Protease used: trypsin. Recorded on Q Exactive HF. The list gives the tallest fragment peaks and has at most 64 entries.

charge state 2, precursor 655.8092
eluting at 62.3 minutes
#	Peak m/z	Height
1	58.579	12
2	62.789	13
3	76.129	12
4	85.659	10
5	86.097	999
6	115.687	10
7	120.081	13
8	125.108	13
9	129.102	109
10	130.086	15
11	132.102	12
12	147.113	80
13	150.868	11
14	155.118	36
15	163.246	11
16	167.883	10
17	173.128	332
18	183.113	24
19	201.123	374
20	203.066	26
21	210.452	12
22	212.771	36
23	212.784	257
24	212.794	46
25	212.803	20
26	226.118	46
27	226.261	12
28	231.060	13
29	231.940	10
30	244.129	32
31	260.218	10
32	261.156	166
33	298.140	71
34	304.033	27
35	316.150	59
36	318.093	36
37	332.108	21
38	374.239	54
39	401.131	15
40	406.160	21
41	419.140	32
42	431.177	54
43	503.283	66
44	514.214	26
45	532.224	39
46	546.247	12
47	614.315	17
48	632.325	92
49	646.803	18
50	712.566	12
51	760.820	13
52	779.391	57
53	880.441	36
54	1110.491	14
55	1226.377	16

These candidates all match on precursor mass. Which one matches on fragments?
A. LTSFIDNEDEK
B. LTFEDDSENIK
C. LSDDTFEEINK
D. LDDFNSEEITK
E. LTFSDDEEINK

Choice C (LSDDTFEEINK).

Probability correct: 99%
Annotation: 86.097 -> imm(L/I), 201.123 -> b_2, 173.128 -> a_2, 261.156 -> y_2, 129.102 -> y_1-H2O, 632.325 -> y_5, 147.113 -> y_1, 298.140 -> b_3-H2O, 503.283 -> y_4, 316.150 -> b_3, 779.391 -> y_6, 431.177 -> b_4, 374.239 -> y_3, 532.224 -> b_5, 318.093 -> int SDD, 880.441 -> y_7, 419.140 -> int SDDT, 244.129 -> y_2-NH3, 203.066 -> int SD, 514.214 -> b_5-H2O, 183.113 -> b_2-H2O, 406.160 -> int FEE, 332.108 -> int DDT, 646.803 -> p-H2O^2, 614.315 -> y_5-H2O, 130.086 -> y_1-NH3, 1110.491 -> y_9, 231.060 -> int DD, 120.081 -> imm(F)